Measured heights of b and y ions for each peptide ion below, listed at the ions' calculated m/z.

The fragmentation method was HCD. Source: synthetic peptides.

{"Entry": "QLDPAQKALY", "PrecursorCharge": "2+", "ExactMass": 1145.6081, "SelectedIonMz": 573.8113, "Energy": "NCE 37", "mz": [182.081, 242.150, 295.165, 357.177, 395.727, 483.274, 494.297, 525.267, 622.356, 653.325, 693.393, 781.420, 790.446, 852.457, 905.473, 965.541], "intensity": [999, 342, 352, 280, 414, 20, 643, 165, 198, 173, 220, 17, 561, 115, 93, 29], "assignment": ["y1", "b2", "y2", "b3", "y7^2+", "b9^2+", "y4", "b5", "y5", "b6", "y6", "b7", "y7", "b8", "y8", "b9"]}

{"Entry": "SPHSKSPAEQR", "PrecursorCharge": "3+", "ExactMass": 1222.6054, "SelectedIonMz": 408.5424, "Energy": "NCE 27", "mz": [175.119, 185.092, 269.143, 300.659, 303.178, 312.659, 322.151, 344.175, 396.704, 408.222, 432.220, 451.738, 503.257, 520.268, 537.278, 568.794, 600.310, 687.342, 815.437, 902.469], "intensity": [76, 325, 82, 999, 339, 68, 80, 86, 50, 258, 433, 231, 554, 644, 128, 47, 524, 267, 61, 62], "assignment": ["y1", "b2", "b5^2+", "y5^2+", "y2", "b6^2+", "b3", "y6^2+", "b8^2+", "y7^2+", "y3", "y8^2+", "y4", "y9^2+", "b5", "y10^2+", "y5", "y6", "y7", "y8"]}

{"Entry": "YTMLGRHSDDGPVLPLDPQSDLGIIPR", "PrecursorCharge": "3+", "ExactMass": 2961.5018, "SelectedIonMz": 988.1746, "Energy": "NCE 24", "mz": [175.119, 265.118, 272.172, 385.256, 548.311, 555.361, 588.759, 605.825, 617.269, 665.796, 668.445, 710.893, 715.330, 722.365, 767.435, 771.872, 783.472, 820.398, 870.504, 876.941, 894.007, 934.454, 998.563, 1095.616, 1148.039, 1176.510, 1210.643, 1233.532, 1323.727, 1420.779, 1429.653, 1542.737], "intensity": [31, 26, 138, 86, 174, 37, 44, 30, 78, 126, 78, 571, 618, 17, 123, 999, 20, 56, 37, 73, 21, 393, 28, 510, 24, 73, 115, 27, 50, 510, 55, 175], "assignment": ["y1", "b2", "y2", "y3", "y10^2+", "y5", "b10^2+", "y11^2+", "b11^2+", "b12^2+", "y6", "y13^2+", "b13^2+", "b6", "y14^2+", "b14^2+", "y7", "b15^2+", "y8", "b16^2+", "y17^2+", "b17^2+", "y9", "y10", "b21^2+", "b10", "y11", "b11", "y12", "y13", "b13", "b14"]}

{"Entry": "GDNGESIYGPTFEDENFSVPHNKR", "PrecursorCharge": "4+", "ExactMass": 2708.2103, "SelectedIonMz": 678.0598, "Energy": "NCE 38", "mz": [173.056, 175.119, 277.662, 287.099, 303.214, 326.188, 344.120, 375.722, 417.257, 419.238, 473.163, 492.772, 549.794, 554.316, 560.195, 606.292, 614.315, 651.369, 671.829, 673.279, 736.350, 750.437, 809.884, 837.469, 860.408, 908.934, 937.445, 984.537, 1098.580, 1227.623, 1342.650, 1471.692, 1618.761, 1719.808], "intensity": [54, 136, 45, 29, 46, 178, 27, 6, 83, 16, 12, 25, 29, 80, 15, 13, 47, 999, 49, 24, 53, 94, 53, 191, 34, 14, 22, 62, 47, 22, 36, 28, 11, 7], "assignment": ["b2", "y1", "y4^2+", "b3", "y2", "y5^2+", "b4", "y6^2+", "y3", "y7^2+", "b5", "y8^2+", "y9^2+", "y4", "b6", "y15^3+", "y10^2+", "y5", "y11^2+", "b7", "y12^2+", "y6", "y13^2+", "y7", "y14^2+", "y15^2+", "y16^2+", "y8", "y9", "y10", "y11", "y12", "y13", "y14"]}

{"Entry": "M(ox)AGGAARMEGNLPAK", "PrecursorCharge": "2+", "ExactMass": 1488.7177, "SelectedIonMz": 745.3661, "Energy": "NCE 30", "mz": [147.113, 218.150, 315.203, 428.287, 531.726, 588.268, 636.795, 672.313, 1062.446, 1175.530, 1343.620], "intensity": [273, 38, 999, 49, 99, 54, 41, 52, 121, 562, 44], "assignment": ["y1", "y2", "y3", "y4", "b11^2+", "b12^2+", "b13^2+", "b14^2+", "b11", "b12", "b14"]}

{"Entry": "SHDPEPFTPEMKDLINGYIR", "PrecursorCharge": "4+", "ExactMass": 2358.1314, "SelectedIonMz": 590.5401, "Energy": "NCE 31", "mz": [175.119, 225.098, 288.203, 332.140, 340.125, 405.674, 437.178, 451.266, 456.198, 483.590, 508.288, 546.314, 566.221, 611.834, 622.331, 663.273, 676.356, 712.354, 724.882, 735.415, 775.406, 810.342, 812.869, 848.499, 963.526, 1091.621, 1222.661], "intensity": [205, 222, 94, 191, 257, 86, 66, 53, 153, 326, 308, 66, 588, 315, 695, 83, 119, 74, 999, 157, 207, 243, 78, 150, 352, 133, 90], "assignment": ["y1", "b2", "y2", "b6^2+", "b3", "b7^2+", "b4", "y3", "b8^2+", "y12^3+", "y4", "y9^2+", "b5", "y10^2+", "y5", "b6", "y11^2+", "y18^3+", "y12^2+", "y6", "y13^2+", "b7", "b14^2+", "y7", "y8", "y9", "y10"]}

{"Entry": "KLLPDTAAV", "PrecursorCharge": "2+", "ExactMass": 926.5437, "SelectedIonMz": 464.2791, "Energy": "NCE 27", "mz": [118.086, 189.123, 242.186, 260.160, 334.703, 355.270, 361.208, 370.221, 405.740, 452.323, 476.235, 567.350, 573.288, 668.398, 686.372, 739.435, 810.472], "intensity": [524, 425, 25, 16, 39, 286, 212, 72, 38, 8, 5, 42, 275, 288, 32, 999, 784], "assignment": ["y1", "y2", "b2", "y3", "b6^2+", "b3", "y4", "b7^2+", "b8^2+", "b4", "y5", "b5", "y6", "b6", "y7", "b7", "b8"]}

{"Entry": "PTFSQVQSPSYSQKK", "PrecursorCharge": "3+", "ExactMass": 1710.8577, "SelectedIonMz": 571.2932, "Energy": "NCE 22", "mz": [147.113, 199.108, 346.176, 419.227, 433.208, 462.743, 526.772, 561.267, 576.306, 640.336, 653.362, 660.335, 683.852, 740.394, 757.386, 788.394, 807.910, 837.446, 875.426, 924.479, 1052.537], "intensity": [23, 254, 31, 507, 23, 228, 88, 306, 93, 60, 32, 230, 234, 63, 999, 157, 483, 612, 126, 449, 93], "assignment": ["y1", "b2", "b3", "y7^2+", "b4", "y8^2+", "y9^2+", "b5", "y10^2+", "y11^2+", "y5", "b6", "y12^2+", "y6", "y13^2+", "b7", "y14^2+", "y7", "b8", "y8", "y9"]}

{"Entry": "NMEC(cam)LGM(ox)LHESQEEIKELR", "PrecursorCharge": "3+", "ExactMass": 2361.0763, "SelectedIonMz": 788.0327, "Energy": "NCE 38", "mz": [175.119, 246.091, 288.203, 329.716, 375.133, 417.246, 535.164, 545.341, 566.304, 630.825, 658.425, 699.355, 755.897, 857.925, 914.467, 916.510, 973.426, 1044.568, 1059.004, 1131.600, 1260.643, 1397.702, 1510.786], "intensity": [489, 686, 932, 21, 443, 261, 29, 455, 27, 70, 370, 628, 176, 137, 79, 337, 30, 215, 26, 999, 826, 460, 37], "assignment": ["y1", "b2", "y2", "y5^2+", "b3", "y3", "b4", "y4", "y9^2+", "y10^2+", "y5", "y11^2+", "y12^2+", "y14^2+", "y15^2+", "y7", "b16^2+", "y8", "y17^2+", "y9", "y10", "y11", "y12"]}